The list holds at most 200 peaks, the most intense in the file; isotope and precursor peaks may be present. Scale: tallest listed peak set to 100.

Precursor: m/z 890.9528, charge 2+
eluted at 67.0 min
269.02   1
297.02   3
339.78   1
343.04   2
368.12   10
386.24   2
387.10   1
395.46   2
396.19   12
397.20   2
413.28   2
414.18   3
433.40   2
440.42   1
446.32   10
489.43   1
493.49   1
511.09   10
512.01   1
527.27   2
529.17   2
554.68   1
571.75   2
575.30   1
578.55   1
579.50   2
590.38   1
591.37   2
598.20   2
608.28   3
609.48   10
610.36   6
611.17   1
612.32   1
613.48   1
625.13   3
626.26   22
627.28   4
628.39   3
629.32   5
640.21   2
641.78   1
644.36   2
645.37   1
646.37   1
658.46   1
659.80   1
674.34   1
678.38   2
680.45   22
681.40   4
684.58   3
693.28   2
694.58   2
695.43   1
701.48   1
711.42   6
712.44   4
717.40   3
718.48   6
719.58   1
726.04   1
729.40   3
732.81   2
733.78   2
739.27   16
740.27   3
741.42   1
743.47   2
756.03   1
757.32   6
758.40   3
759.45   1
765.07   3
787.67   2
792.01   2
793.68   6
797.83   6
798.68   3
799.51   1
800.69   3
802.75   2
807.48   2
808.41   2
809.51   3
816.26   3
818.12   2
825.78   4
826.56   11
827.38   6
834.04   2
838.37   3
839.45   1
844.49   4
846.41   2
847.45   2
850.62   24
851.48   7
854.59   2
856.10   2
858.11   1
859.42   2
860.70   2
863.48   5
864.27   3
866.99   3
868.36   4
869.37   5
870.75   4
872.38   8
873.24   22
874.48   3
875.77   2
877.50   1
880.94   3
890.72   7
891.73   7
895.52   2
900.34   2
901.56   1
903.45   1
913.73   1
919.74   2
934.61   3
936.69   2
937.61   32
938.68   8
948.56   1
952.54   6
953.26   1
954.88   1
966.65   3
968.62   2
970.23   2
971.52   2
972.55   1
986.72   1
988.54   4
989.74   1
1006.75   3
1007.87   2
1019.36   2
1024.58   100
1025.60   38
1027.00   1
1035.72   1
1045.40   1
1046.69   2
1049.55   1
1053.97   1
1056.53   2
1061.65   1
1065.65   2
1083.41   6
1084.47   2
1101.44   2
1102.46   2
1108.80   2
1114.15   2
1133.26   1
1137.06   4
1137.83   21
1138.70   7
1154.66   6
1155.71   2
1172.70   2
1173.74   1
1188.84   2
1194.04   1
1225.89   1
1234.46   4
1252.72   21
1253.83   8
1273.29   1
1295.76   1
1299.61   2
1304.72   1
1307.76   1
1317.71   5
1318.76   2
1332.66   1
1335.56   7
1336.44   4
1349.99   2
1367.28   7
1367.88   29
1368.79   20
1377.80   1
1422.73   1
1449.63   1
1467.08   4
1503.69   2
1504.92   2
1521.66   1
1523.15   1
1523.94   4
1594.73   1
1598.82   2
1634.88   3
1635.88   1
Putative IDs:
#1 EGAGVDDISSGLAYSVIK (99%)
PTMs: none; Precursor mass error: +1.1 ppm; Matched intensity: 57%; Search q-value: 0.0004; Protein: CoA-substrate-specific enzyme activase, putative (SAMN02745229_01675, A0A1M5YTH3); Location: 499-516; Protein's organism: Butyrivibrio fibrisolvens; Measured neutral mass: 1779.891 Da
What each peak is: 386.24 is a5; 396.19 is b5-H2O; 397.20 is b5-H2O+i; 414.18 is b5; 446.32 is y4; 511.09 is b6-H2O; 512.01 is b6-H2O+i; 609.48 is y5; 626.26 is b7-H2O; 627.28 is b7-H2O+i; 644.36 is b7; 680.45 is y6; 681.40 is y6+i; 729.40 is a8; 739.27 is b8-H2O; 740.27 is b8-H2O+i; 757.32 is b8; 758.40 is b8+i; 793.68 is y7; 826.56 is y17^2 or b9-H2O; 844.49 is b9; 850.62 is y8; 851.48 is y8+i; 937.61 is y9; 938.68 is y9+i; 988.54 is b11; 1024.58 is y10; 1025.60 is y10+i; 1101.44 is b12; 1102.46 is b12+i; 1137.83 is y11; 1138.70 is y11+i; 1154.66 is b13-H2O; 1155.71 is b13-H2O+i; 1172.70 is b13; 1173.74 is b13+i; 1252.72 is y12; 1253.83 is y12+i; 1317.71 is b14-H2O; 1318.76 is b14-H2O+i; 1335.56 is b14; 1336.44 is b14+i; 1367.88 is y13; 1368.79 is y13+i; 1523.94 is y15

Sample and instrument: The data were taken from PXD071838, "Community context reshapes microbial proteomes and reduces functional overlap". Proteolytic enzyme: trypsin. Fragmentation method: CID. Low-resolution MS/MS; allow 0.5 m/z on fragment masses.